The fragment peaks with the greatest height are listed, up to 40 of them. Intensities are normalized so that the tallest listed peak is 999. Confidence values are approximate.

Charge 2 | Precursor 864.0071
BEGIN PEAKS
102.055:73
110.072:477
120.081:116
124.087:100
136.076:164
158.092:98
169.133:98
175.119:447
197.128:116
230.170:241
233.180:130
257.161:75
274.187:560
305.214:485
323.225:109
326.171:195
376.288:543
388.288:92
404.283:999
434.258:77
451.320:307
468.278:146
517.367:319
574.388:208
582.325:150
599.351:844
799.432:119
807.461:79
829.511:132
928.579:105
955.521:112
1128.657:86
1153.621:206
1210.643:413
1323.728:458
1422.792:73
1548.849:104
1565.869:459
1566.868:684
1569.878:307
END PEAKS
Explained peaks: imm E 102.055, y1-17 158.092, internal PV-28 169.133, y1 175.119, internal PV 197.128, y2-17 257.161, y2 274.187, whole tag 305.214, internal EPV 326.171, a1 376.288, b1 404.283, b2 517.367, b3 574.388, y5-17 582.325, y5 599.351, y7 799.432, b6 829.511, b7 928.579, y9 955.521, b9 1128.657, y11 1153.621, y12 1210.643, y13 1323.728
Candidate sequences:
#1 (+304.21)-VLGPTGVAEPVEVR - 0.99
Modified residues: a TMTpro tag on the N-terminus | Molecular formula: C71[13C]7H132N18[15N]2O23 | Matched intensity: 65% | Bonds covered: 9 of 13 | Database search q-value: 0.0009 | From protein: Filamin-C (FLNC, Q14315) | Location: 1481-1494 | Measured neutral mass: 1726.000 Da | Order not fixed by the main ion series: P4-T5, A8-E9, P10-E12

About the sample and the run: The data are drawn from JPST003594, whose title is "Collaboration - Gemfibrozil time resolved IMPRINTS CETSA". Sample species: Homo sapiens. Experimental condition: strain: PC3; fraction: 8. The digest was prepared with trypsin. Instrument: Q Exactive (fragmentation by HCD).